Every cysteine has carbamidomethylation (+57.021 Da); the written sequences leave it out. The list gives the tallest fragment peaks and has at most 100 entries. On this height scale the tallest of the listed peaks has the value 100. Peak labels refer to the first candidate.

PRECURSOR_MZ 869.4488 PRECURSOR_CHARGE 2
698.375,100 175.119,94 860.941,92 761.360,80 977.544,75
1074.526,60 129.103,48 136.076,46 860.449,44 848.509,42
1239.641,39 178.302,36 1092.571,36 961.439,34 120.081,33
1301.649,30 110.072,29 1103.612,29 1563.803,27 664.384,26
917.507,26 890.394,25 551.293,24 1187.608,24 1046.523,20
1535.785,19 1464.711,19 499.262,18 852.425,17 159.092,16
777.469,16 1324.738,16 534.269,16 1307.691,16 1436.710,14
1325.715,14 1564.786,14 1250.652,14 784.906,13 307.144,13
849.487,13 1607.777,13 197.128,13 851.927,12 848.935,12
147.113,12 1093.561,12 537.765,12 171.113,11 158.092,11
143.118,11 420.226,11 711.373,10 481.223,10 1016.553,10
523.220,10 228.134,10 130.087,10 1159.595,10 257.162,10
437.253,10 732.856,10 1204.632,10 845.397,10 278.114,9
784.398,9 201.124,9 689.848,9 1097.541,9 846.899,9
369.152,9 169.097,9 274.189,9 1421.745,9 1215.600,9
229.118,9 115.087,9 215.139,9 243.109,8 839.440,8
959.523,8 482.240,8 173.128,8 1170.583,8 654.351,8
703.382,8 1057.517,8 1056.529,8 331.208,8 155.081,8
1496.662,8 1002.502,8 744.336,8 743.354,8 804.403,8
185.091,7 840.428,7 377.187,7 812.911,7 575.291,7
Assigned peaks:
175.119,y1 +R
274.189,y2 +V
437.253,y3 +Y
551.293,y4 +N
664.384,y5 +I
777.469,y6 +I
848.509,y7 +A
977.544,y8 +E
1092.571,y9 +D
1239.641,y10 +F
698.375,y11^2 +R
784.398,y13^2 +GD
812.911,y14^2 +G
171.113,b2 +IG
228.134,b3 +G
499.262,b5 +DR
761.360,b7 +FD
890.394,b8 +E
961.439,b9 +A
481.223,b9^2
1074.526,b10 +I
537.765,b10^2
1187.608,b11 +I
1301.649,b12 +N
1464.711,b13 +Y
732.856,b13^2
1563.803,b14 +V
158.092,y1-NH3
257.162,y2-NH3
420.226,y3-NH3
534.269,y4-NH3
959.523,y8-H2O
1607.777,y14-NH3
804.403,y14-NH3^2
482.240,b5-NH3
743.354,b7-H2O
744.336,b7-NH3
1056.529,b10-H2O
1170.583,b11-NH3
143.118,a2
1046.523,a10
1535.785,a14
860.449,prec-H2O^2
860.941,prec-NH3^2
278.114,int. NY
120.081,F immonium
136.076,Y immonium
784.906,y13^2 isotope
Possible peptides: {"IGGDRFDEAIINYVR": "very strong, 99%"}
PTMs: none; Molecular formula: C77H120N22O24; Monoisotopic mass: 1736.8846 Da; Error: -0.9 ppm; Matched intensity: 66%; Bonds covered: 14 of 14; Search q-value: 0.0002; Precursor neutral mass: 1736.883 Da; Order taken from the database: none

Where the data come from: Enzyme: trypsin. Data were collected with HCD fragmentation on Orbitrap Fusion Lumos.